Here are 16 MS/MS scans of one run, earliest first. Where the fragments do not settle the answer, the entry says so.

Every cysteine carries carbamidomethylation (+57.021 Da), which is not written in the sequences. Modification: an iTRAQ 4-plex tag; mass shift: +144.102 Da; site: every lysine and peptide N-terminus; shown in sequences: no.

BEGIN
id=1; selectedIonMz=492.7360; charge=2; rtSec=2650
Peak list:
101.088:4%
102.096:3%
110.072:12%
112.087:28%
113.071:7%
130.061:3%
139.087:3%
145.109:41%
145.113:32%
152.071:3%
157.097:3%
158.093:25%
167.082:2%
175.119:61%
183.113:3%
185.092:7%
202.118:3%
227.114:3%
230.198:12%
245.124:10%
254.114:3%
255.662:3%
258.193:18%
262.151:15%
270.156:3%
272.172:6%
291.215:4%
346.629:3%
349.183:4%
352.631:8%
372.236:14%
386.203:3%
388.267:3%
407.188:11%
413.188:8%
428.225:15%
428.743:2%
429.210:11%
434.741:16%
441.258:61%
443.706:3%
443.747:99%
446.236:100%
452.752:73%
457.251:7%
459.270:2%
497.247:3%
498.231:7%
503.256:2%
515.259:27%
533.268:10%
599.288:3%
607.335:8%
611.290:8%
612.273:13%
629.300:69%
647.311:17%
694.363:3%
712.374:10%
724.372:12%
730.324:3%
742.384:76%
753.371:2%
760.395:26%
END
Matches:
#1 LNS[+79.9663]PSSR - almost certain, 99%
Modified residues: phosphorylation on S3
Precursor mass error: +1.6 ppm
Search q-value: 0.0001
Explained peaks:
446.24	y(4)
443.75	precursor-98^2
629.30	y(6)-98
175.12	y(1)
441.26	b(3)-98
145.11	intact tag
112.09	Imm-R-17
515.26	y(5)-98
158.09	y(1)-17
258.19	b(1)
428.23	y(4)-18
262.15	y(2)
372.24	b(2)
230.20	a(1)
429.21	y(4)-17
712.37	b(6)-98
245.12	y(2)-17
185.09	PS internal
349.18	y(3)
157.10	PS-28 internal
167.08	PS-18 internal

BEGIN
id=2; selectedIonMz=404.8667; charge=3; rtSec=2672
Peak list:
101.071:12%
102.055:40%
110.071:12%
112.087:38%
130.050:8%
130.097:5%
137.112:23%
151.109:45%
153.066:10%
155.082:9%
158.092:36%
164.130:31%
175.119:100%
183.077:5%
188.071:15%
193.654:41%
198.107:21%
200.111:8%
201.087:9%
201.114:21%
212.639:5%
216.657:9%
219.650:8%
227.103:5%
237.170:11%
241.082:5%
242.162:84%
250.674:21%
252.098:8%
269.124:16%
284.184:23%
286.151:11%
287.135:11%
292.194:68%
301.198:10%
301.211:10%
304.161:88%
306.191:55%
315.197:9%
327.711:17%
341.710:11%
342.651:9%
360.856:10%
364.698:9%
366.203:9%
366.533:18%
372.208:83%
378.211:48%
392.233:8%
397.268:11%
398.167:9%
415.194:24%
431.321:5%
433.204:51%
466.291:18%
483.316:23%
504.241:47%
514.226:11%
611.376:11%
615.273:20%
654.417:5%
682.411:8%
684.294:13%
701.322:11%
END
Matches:
#1 RLS[+79.9663]QAEER - almost certain, 99%
Modified residues: phosphorylation on S3
Precursor mass error: +0.1 ppm
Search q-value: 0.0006
Explained peaks:
175.12	y(1)
304.16	y(2)
242.16	b(3)-98^2
372.21	precursor-98^3
306.19	b(4)-98^2
433.20	y(3)
504.24	y(4)
151.11	b(1)^2
102.06	Imm-E
112.09	Imm-R-17
158.09	y(1)-17
415.19	y(3)-18
483.32	b(3)-98
615.27	y(5)-17
101.07	Imm-Q
341.71	b(5)-98^2
287.14	y(2)-17
701.32	y(6)-98
611.38	b(4)-98
286.15	y(2)-18
397.27	b(2)-17
301.21	b(1)
201.09	AE internal
682.41	b(5)-98
183.08	AE-18 internal

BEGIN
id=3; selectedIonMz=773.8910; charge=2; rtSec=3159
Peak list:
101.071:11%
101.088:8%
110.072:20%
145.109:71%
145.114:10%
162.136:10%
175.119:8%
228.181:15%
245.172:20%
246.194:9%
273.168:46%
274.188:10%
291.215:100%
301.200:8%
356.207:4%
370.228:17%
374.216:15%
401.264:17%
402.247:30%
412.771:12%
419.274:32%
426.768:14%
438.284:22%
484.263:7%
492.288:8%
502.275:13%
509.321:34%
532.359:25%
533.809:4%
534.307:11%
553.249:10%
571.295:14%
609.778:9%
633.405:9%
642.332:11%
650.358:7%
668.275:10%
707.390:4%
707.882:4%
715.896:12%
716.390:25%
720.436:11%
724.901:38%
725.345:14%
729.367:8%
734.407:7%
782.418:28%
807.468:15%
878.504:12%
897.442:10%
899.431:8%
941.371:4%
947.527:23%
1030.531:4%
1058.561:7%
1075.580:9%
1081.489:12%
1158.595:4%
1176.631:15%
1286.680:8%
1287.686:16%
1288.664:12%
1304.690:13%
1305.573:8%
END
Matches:
#1 QTQS[+79.9663]ASSTLQK - almost certain, 99%
Modified residues: phosphorylation on S4
Precursor mass error: +2.0 ppm
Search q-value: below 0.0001
Explained peaks:
291.22	y(1)
145.11	intact tag
273.17	b(1)
724.90	precursor-98^2
419.27	y(2)
402.25	y(2)-17
532.36	y(3)
947.53	y(8)-98
245.17	a(1)
401.26	y(2)-18
374.22	b(2)
1176.63	y(10)-98
807.47	y(6)
571.30	b(4)-98
502.28	b(3)
878.50	y(7)
101.07	Imm-Q
642.33	b(5)-98
720.44	y(5)
274.19	y(1)-17
633.41	y(4)
1075.58	y(9)-98
729.37	b(6)-98
484.26	b(3)-18
356.21	b(2)-18
1158.60	b(10)-98
1030.53	b(9)-98

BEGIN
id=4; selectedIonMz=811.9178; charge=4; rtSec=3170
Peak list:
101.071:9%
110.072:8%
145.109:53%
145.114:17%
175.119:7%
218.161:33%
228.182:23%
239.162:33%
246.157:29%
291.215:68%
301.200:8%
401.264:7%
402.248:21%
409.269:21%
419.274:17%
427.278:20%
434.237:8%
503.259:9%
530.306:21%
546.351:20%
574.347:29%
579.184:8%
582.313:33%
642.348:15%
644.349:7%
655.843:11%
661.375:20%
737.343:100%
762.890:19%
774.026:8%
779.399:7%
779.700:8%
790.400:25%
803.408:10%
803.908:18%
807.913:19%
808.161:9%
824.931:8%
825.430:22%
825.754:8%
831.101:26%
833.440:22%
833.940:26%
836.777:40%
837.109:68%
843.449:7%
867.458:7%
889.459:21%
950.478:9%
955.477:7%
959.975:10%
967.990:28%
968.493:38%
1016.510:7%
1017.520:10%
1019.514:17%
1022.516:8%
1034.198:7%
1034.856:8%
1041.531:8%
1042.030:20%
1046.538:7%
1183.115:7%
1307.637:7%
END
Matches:
#1 TTSSTDGPKFPGDKSSTTQNNNQQK - highly likely, 90%
Modified residues: only the fixed ones
Precursor mass error: -1.0 ppm
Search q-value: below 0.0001
Explained peaks:
737.34	b(6)
837.11	y(19)^3+i
291.22	y(1)
145.11	intact tag
836.78	y(19)^3
968.49	y(15)^2+i
582.31	b(9)^2
218.16	a(1)
246.16	b(1)
574.35	GPKF internal
967.99	y(15)^2
833.94	y(12)^2+i
790.40	b(13)^2
833.44	y(12)^2
889.46	y(6)
402.25	y(2)-17
530.31	y(3)-17
427.28	GPK internal
1042.03	y(16)^2+i
661.38	y(4)
419.27	y(2)
655.84	b(10)^2
1017.52	y(7)
101.07	Imm-Q
503.26	b(4)-18
1041.53	y(16)^2
434.24	b(3)
824.93	y(12)-17^2
401.26	y(2)-18
644.35	y(4)-17

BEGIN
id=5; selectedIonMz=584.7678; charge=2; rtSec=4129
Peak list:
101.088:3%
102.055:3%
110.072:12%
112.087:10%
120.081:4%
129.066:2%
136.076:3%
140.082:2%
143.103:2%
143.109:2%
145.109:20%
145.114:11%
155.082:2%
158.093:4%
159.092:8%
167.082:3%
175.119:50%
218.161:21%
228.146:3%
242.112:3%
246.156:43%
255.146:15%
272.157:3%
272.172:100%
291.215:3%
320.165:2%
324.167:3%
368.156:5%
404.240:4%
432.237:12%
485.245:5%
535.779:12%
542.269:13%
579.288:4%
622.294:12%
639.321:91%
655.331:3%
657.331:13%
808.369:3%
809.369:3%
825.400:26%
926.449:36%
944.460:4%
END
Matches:
#1 TWPGSGS[+79.9663]PR - more likely than not, 80%
#2 TWPGS[+79.9663]GSPR - less likely, 15%
Localization is not certain.
Explained peaks (top candidate):
272.17	y(2)
639.32	y(7)-98
175.12	y(1)
246.16	b(1)
825.40	y(8)-98
218.16	a(1)
145.11	intact tag
255.15	y(2)-17
542.27	y(6)-98
535.78	precursor-98^2
432.24	b(2)
112.09	Imm-R-17
159.09	Imm-W
485.25	y(5)-98
404.24	a(2)
158.09	y(1)-17
655.33	b(5)-18
242.11	PGS internal
320.17	y(7)-98^2
155.08	PG internal

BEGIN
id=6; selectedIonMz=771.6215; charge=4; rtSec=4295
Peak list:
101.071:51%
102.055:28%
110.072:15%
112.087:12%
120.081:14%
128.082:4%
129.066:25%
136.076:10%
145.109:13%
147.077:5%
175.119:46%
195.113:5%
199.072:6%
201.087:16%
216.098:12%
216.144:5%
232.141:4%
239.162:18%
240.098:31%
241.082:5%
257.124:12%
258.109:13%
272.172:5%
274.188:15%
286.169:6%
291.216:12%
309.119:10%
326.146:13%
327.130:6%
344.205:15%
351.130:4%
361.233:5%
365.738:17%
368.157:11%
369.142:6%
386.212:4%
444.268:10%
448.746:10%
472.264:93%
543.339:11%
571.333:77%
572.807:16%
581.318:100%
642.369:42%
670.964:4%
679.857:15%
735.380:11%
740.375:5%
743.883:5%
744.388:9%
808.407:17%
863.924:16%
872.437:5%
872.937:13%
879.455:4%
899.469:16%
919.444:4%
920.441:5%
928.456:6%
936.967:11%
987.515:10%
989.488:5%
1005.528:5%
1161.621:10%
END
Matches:
#1 AQQVAEQQSQQEQGGT[+79.9663]PPAPHSPFRR - almost certain, 99%
Modified residues: phosphorylation on T16
Precursor mass error: +2.5 ppm
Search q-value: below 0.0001
Explained peaks:
581.32	y(10)^2
472.26	b(3)
571.33	b(4)
101.07	Imm-Q
175.12	y(1)
642.37	b(5)
240.10	EQ-18 internal
102.06	Imm-E
808.41	y(15)-98^2
201.09	AE internal
899.47	b(7)
572.81	y(10)-17^2
344.21	b(2)
679.86	y(13)-98^2
110.07	Imm-H
120.08	Imm-F
258.11	EQ internal
145.11	intact tag
112.09	Imm-R-17
257.12	QQ internal
216.10	QS internal
543.34	a(4)
444.27	a(3)
448.75	y(7)^2
1161.62	y(10)
744.39	y(14)-98^2+i
872.44	y(16)-98^2
743.88	y(14)-98^2
216.14	b(1)
195.11	PP internal
879.46	y(7)-17

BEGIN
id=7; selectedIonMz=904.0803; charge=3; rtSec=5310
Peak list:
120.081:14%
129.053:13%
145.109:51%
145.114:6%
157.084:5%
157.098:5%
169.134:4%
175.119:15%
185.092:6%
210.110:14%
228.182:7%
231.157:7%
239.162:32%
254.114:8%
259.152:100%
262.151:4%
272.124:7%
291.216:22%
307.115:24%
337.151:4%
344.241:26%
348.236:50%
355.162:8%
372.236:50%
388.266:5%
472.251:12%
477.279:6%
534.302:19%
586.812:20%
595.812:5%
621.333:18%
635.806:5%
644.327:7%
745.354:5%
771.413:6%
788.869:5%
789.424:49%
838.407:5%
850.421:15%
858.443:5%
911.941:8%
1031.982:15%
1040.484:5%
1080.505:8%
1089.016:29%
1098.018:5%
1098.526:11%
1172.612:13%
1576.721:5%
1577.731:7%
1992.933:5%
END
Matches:
#1 NLPSSM[+15.9949]FVSSDDASRS[+79.9663]PASGEGK - highly likely, 90%
#2 NLPSSM[+15.9949]FVSSDDAS[+79.9663]RSPASGEGK - less likely, 5%
Localization is not certain.
Modified residues: oxidation on M6 and phosphorylation on S16
Precursor mass error: -0.2 ppm
Explained peaks (top candidate):
259.15	b(1)
145.11	intact tag
372.24	b(2)
348.24	y(2)
789.42	y(7)
344.24	a(2)
291.22	y(1)
586.81	y(11)-98^2
534.30	y(4)
621.33	y(5)
120.08	Imm-F
1172.61	y(11)-98
254.11	PSS-18 internal
911.94	y(17)-98^2
644.33	y(12)-98^2
1577.73	y(15)-98+i
231.16	a(1)
272.12	PSS internal
477.28	y(3)
185.09	PS internal
771.41	y(7)-18
745.35	y(14)-98^2
1576.72	y(15)-98
157.10	PS-28 internal
635.81	y(11)^2
838.41	y(16)-98^2
788.87	y(15)-98^2
858.44	y(8)-98

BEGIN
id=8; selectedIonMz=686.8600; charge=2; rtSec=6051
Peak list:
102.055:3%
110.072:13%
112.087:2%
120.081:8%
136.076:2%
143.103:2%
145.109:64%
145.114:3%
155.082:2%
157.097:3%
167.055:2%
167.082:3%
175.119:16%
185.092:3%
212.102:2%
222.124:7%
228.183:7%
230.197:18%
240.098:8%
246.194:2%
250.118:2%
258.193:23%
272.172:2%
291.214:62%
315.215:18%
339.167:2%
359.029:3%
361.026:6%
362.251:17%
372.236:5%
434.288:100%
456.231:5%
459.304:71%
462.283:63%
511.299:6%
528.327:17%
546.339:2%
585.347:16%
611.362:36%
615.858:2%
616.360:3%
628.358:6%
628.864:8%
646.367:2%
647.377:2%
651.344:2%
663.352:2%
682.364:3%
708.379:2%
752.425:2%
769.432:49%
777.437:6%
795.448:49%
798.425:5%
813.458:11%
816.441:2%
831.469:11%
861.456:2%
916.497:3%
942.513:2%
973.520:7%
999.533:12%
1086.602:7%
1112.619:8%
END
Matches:
#1 IGFPSTS[+79.9663]PAK - about even, 45%
#2 IGFPS[+79.9663]TSPAK - less likely, 35%
#3 IGFPST[+79.9663]SPAK - less likely, 15%
Localization is not certain.
Explained peaks (top candidate):
434.29	a(3)
459.30	y(3)
145.11	intact tag
462.28	b(3)
291.21	y(1)
258.19	b(1)
230.20	a(1)
315.22	b(2)
362.25	y(2)
528.33	y(4)-98
813.46	y(7)-98
120.08	Imm-F
628.36	b(5)-18
167.08	PS-18 internal
185.09	PS internal
157.10	PS-28 internal
646.37	b(5)
816.44	b(7)-98

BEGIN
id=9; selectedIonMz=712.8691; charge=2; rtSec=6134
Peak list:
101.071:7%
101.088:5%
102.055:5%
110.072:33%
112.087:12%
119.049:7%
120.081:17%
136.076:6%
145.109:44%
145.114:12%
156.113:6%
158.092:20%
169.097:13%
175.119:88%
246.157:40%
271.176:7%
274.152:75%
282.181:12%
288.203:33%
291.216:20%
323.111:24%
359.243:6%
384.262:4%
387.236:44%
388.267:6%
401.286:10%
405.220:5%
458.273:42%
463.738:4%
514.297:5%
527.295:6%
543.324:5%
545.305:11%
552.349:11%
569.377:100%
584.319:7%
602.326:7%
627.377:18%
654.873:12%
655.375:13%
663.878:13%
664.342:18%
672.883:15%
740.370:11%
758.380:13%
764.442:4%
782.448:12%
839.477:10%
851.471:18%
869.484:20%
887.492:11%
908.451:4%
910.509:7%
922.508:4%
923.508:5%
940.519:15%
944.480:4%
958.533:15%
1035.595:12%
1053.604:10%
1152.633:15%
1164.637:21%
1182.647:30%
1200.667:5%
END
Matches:
#1 ELASGSS[+79.9663]PALLR - highly likely, 85%
#2 ELASGS[+79.9663]SPALLR - less likely, 10%
Localization is not certain.
Modified residues: phosphorylation on S7
Precursor mass error: +3.0 ppm
Explained peaks (top candidate):
569.38	y(5)
175.12	y(1)
274.15	b(1)
387.24	b(2)
145.11	intact tag
458.27	b(3)
246.16	a(1)
288.20	y(2)
869.48	y(9)-98
158.09	y(1)-17
940.52	y(10)-98
1152.63	b(11)-98
169.10	PA internal
663.88	precursor-98^2
758.38	b(7)-98
282.18	PAL internal
782.45	y(8)-98
112.09	Imm-R-17
545.31	b(4)
552.35	y(5)-17
401.29	y(3)
1053.60	y(11)-98
584.32	b(5)-18
602.33	b(5)
271.18	y(2)-17
527.30	b(4)-18
359.24	a(2)
102.06	Imm-E
384.26	y(3)-17

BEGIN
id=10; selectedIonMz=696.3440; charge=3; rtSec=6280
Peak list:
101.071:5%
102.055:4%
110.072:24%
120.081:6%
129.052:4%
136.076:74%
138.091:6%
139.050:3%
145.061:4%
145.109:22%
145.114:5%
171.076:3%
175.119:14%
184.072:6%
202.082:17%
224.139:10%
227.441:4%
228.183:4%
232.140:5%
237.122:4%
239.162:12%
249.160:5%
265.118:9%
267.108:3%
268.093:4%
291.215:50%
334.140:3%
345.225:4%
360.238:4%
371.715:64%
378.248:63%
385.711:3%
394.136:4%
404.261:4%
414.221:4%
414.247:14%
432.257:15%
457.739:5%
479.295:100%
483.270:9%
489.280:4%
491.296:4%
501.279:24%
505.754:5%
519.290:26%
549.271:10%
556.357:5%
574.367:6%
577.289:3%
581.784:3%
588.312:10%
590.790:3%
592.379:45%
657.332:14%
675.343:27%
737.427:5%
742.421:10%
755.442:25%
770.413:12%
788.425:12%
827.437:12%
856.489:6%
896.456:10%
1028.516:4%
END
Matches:
#1 SLSSSS[+79.9663]IGSNSTYLTSK - about even, 40%
#2 SLSSS[+79.9663]SIGSNSTYLTSK - about even, 40%
#3 SLSSSSIGS[+79.9663]NSTYLTSK - less likely, 10%
Localization is not certain.
Explained peaks (top candidate):
479.30	y(3)
136.08	Imm-Y
378.25	y(2)
291.22	y(1)
592.38	y(4)
675.34	b(6)-98
519.29	b(4)
755.44	y(5)
501.28	b(4)-18
145.11	intact tag
202.08	SN internal
432.26	b(3)
414.25	b(3)-18
788.43	b(7)-98
588.31	b(5)-18
265.12	TY internal
856.49	y(6)
184.07	SN-18 internal
574.37	y(4)-18
737.43	y(5)-18
232.14	b(1)
345.23	b(2)
360.24	y(2)-18
237.12	TY-28 internal
145.06	GS internal
404.26	a(3)
491.30	a(4)

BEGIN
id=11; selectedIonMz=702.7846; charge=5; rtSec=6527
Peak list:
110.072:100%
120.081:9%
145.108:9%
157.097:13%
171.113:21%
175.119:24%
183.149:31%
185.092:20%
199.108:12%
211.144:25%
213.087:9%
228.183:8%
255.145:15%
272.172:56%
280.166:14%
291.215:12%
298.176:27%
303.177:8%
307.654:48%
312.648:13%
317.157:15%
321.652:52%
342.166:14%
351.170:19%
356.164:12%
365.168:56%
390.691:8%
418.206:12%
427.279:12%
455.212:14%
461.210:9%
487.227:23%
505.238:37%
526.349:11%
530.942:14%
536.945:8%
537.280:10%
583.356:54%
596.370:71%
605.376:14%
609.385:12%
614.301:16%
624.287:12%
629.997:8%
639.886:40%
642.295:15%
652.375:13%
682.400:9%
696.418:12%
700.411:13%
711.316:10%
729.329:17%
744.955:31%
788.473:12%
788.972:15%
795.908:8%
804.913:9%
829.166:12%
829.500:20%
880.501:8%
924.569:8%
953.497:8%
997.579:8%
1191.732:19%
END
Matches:
#1 GDTSHSPTPGKVSSPLSPLSPGIKS[+79.9663]PTIPR - almost certain, 98%
Modified residues: phosphorylation on S25
Precursor mass error: +6.0 ppm
Explained peaks:
110.07	Imm-H
596.37	y(10)-98^2
272.17	y(2)
365.17	b(6)^2
583.36	y(5)
321.65	b(5)^2
639.89	y(11)-98^2
505.24	b(4)
744.96	y(13)-98^2
183.15	PL-28 internal
298.18	SPL internal
211.14	PL internal
175.12	y(1)
487.23	b(4)-18
171.11	GI internal
185.09	SP internal
1191.73	y(10)-98
729.33	b(6)
614.30	a(5)
788.97	y(14)-98^2+i
255.15	y(2)-17
642.30	b(5)
317.16	b(2)
280.17	SPL-18 internal
455.21	b(8)-18^2
652.38	y(6)-98
157.10	SP-28 internal
312.65	b(5)-18^2
700.41	PGKVSS internal
624.29	b(5)-18
199.11	PT internal
356.16	b(6)-18^2
427.28	PGK internal
788.47	y(14)-98^2
418.21	b(3)
526.35	PGKV internal
711.32	b(6)-18
804.91	b(14)-18^2
145.11	intact tag
953.50	b(17)-18^2
924.57	y(7)-98

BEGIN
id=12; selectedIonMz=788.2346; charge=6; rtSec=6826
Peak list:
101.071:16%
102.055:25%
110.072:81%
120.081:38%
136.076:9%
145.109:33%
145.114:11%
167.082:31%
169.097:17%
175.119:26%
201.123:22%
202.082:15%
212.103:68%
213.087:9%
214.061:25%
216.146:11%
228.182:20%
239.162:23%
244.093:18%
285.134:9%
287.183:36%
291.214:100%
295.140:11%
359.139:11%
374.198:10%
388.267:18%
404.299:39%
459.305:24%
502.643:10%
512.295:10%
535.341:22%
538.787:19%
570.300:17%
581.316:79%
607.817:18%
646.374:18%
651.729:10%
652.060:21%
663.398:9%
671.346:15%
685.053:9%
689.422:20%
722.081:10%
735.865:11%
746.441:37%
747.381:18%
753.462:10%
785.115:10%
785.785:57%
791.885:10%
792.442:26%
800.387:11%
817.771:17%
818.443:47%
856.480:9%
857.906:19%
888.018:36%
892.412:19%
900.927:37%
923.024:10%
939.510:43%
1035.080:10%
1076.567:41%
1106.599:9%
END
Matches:
#1 AAPQS[+79.9663]PSVPKKPGPPVLSSDPNM[+15.9949]LSNEEAGHHFEQMLK - highly likely, 85%
#2 other - less likely, 15%
Modified residues: phosphorylation on S5 and oxidation on M23
Precursor mass error: +0.3 ppm
Explained peaks:
291.21	y(1)
110.07	Imm-H
581.32	b(5)-98
212.10	PN internal
818.44	b(20)^3
939.51	y(6)
1076.57	y(7)
404.30	y(2)
120.08	Imm-F
900.93	y(14)^2
287.18	b(2)
145.11	intact tag
792.44	y(5)
102.06	Imm-E
201.12	LS internal
535.34	y(3)
892.41	y(14)-17^2
538.79	y(7)^2
244.09	NE internal
646.37	y(4)-17
169.10	AP internal
101.07	Imm-Q
671.35	y(10)^2
202.08	SN internal
359.14	PNM[+15.9949] internal
735.87	y(11)^2
216.15	b(1)
800.39	y(12)^2
753.46	b(11)-98^2
722.08	b(17)^3
512.30	b(4)
285.13	HF internal
213.09	DP internal
663.40	y(4)

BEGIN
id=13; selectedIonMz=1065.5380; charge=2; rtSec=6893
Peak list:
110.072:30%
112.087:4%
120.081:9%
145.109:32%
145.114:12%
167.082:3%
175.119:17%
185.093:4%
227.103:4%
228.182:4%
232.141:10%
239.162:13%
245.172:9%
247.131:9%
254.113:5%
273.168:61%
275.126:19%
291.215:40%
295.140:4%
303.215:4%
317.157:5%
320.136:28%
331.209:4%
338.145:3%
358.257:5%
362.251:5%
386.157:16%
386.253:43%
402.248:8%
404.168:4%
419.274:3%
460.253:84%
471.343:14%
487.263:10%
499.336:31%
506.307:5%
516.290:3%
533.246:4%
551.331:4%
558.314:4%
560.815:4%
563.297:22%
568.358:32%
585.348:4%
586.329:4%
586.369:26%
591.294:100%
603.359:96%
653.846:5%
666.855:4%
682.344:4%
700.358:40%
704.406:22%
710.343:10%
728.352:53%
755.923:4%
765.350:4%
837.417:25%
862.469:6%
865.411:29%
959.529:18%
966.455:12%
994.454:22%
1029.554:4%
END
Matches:
#1 QLLSPS[+79.9663]SFSPSATPSQK - less likely, 35%
#2 QLLSPSSFS[+79.9663]PSATPSQK - less likely, 30%
#3 QLLSPSS[+79.9663]FSPSATPSQK - less likely, 25%
#4 QLLS[+79.9663]PSSFSPSATPSQK - less likely, 10%
Localization is not certain.
Explained peaks (top candidate):
603.36	y(4)
273.17	b(1)
386.25	b(2)
291.22	y(1)
145.11	intact tag
568.36	b(4)-18
499.34	b(3)
586.37	b(4)
704.41	y(5)
959.53	y(8)
471.34	a(3)
245.17	a(1)
120.08	Imm-F
402.25	y(2)-17
862.47	y(7)
358.26	a(2)
506.31	y(3)
585.35	y(4)-18
586.33	y(4)-17
419.27	y(2)

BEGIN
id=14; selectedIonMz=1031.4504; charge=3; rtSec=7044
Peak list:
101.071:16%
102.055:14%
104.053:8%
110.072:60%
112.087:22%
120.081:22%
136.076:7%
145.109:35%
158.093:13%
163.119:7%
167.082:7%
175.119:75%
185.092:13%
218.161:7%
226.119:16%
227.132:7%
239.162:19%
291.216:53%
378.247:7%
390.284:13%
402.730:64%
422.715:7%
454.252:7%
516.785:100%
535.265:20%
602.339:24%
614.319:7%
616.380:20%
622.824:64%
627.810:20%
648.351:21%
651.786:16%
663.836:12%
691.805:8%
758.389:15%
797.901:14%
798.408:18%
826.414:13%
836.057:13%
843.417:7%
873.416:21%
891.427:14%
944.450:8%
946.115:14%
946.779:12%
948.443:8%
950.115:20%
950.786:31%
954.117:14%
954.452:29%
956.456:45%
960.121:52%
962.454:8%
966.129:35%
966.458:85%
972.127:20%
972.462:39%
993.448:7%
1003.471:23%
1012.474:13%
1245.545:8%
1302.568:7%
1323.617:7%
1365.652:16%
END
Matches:
#1 TEARSS[+79.9663]DEENGPPSS[+79.9663]PDLDRIAASMR - about even, 55%
#2 TEARS[+79.9663]SDEENGPPSS[+79.9663]PDLDRIAASMR - less likely, 30%
#3 other - less likely, 15%
Localization is not certain.
Explained peaks (top candidate):
516.79	y(9)^2
175.12	y(1)
402.73	y(7)^2
622.82	y(11)^2
145.11	intact tag
602.34	b(4)
112.09	Imm-R-17
873.42	b(7)-98
648.35	y(6)
535.27	y(5)
798.41	y(15)-98^2+i
651.79	b(11)-98^2
758.39	b(6)-98
102.06	Imm-E
797.90	y(15)-98^2
158.09	y(1)-17
1012.47	y(19)-98^2
826.41	y(16)-98^2
104.05	Imm-M
1245.55	b(10)-98
1302.57	b(11)-98
218.16	a(1)

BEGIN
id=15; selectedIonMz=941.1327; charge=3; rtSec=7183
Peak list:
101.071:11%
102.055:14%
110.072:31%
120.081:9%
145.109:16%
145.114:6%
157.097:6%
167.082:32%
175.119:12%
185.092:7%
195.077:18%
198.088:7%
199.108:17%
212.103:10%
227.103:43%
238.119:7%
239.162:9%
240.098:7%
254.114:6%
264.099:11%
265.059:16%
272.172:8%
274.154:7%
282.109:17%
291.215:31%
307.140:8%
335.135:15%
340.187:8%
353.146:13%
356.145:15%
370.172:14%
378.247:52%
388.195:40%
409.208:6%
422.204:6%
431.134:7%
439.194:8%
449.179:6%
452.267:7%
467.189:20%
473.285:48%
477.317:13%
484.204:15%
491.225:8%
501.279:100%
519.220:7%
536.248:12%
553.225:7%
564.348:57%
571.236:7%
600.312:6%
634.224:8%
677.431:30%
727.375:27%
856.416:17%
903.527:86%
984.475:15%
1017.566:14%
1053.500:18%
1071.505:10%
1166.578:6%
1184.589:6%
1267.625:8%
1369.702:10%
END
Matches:
#1 EGGLPEEQSLTPS[+79.9663]PSANPEISVSK - about even, 55%
#2 EGGLPEEQSLT[+79.9663]PSPSANPEISVSK - less likely, 30%
#3 EGGLPEEQSLTPSPS[+79.9663]ANPEISVSK - less likely, 10%
Localization is not certain.
Explained peaks (top candidate):
501.28	b(4)
903.53	y(7)
564.35	y(4)
378.25	y(2)
473.29	a(4)
227.10	PE internal
388.20	b(3)
167.08	PS-18 internal
291.22	y(1)
677.43	y(5)
727.38	b(6)
1053.50	b(9)-18
856.42	b(7)
199.11	TP internal
265.06	PS[+79.9663] internal
145.11	intact tag
984.48	b(8)
356.15	PEE internal
484.20	PEEQ internal
370.17	PSAN internal
1017.57	y(8)
102.06	Imm-E
477.32	y(3)
101.07	Imm-Q
1071.51	b(9)
212.10	NP internal
239.16	y(3)^2
340.19	LPE internal
1267.63	b(11)-18
634.22	PS[+79.9663]PSAN internal
274.15	b(1)
452.27	y(7)^2
571.24	PEEQS internal
185.09	PS internal
1184.59	b(10)
1166.58	b(10)-18
157.10	PS-28 internal

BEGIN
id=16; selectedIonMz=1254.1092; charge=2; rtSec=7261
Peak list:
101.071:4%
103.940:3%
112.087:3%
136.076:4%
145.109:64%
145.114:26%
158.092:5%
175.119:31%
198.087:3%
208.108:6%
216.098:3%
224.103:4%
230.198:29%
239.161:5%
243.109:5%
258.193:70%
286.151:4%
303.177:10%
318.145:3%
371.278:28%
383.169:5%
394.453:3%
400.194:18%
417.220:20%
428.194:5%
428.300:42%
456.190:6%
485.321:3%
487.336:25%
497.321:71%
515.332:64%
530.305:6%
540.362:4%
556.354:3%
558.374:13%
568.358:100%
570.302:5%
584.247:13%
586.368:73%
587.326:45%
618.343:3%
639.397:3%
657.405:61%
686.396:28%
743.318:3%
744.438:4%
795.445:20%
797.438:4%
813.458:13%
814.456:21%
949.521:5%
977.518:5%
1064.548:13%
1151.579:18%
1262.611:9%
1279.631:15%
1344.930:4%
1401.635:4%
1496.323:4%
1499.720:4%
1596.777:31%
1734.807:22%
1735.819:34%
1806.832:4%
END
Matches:
#1 LLGSAASS[+79.9663]PGYQSSYQVGINQR - almost certain, 99%
Modified residues: phosphorylation on S8
Precursor mass error: +2.5 ppm
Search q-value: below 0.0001
Explained peaks:
568.36	b(5)-18
586.37	b(5)
497.32	b(4)-18
258.19	b(1)
145.11	intact tag
515.33	b(4)
657.41	b(6)
587.33	y(5)
428.30	b(3)
175.12	y(1)
1596.78	y(14)
230.20	a(1)
371.28	b(2)
686.40	y(6)
487.34	a(4)
814.46	y(7)
417.22	y(3)
1151.58	y(10)
400.19	y(3)-17
1279.63	y(11)
813.46	b(8)-98
1064.55	y(9)
558.37	a(5)
303.18	y(2)
1262.61	y(11)-17
530.31	y(4)
977.52	y(8)
570.30	y(5)-17
158.09	y(1)-17
243.11	NQ internal
744.44	b(7)
1499.72	y(13)
101.07	Imm-Q
286.15	y(2)-17
136.08	Imm-Y
112.09	Imm-R-17
639.40	b(6)-18
198.09	QS-18 internal
318.15	PGY internal
216.10	QS internal

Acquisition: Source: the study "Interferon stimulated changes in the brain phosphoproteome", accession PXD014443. Sample organism: Mus musculus. Sample conditions: material: primary astrocytes; extract: singly phosphorylated peptides; fraction: 2. Protease for the digest: trypsin. Note that the instrument was Q Exactive.